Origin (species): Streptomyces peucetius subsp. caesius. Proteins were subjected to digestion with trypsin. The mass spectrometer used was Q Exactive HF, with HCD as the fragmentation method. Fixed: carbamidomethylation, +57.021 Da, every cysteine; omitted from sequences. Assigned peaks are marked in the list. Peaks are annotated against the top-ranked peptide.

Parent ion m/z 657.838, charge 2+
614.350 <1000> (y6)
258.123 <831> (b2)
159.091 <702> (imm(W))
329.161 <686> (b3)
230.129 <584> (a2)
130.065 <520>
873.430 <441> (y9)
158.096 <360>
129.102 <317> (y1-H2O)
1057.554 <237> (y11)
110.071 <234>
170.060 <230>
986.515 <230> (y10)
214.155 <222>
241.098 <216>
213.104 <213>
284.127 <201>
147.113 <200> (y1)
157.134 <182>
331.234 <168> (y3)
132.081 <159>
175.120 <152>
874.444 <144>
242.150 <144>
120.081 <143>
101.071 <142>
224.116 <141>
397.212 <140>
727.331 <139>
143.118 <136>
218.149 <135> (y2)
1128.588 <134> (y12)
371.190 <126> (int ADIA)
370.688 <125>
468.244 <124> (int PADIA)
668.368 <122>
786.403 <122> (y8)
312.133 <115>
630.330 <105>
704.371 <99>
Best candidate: WAALSGDPADIAK (0.99)
Modifications: none
Matched intensity: 58%
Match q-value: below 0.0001
Taxon: Streptomyces peucetius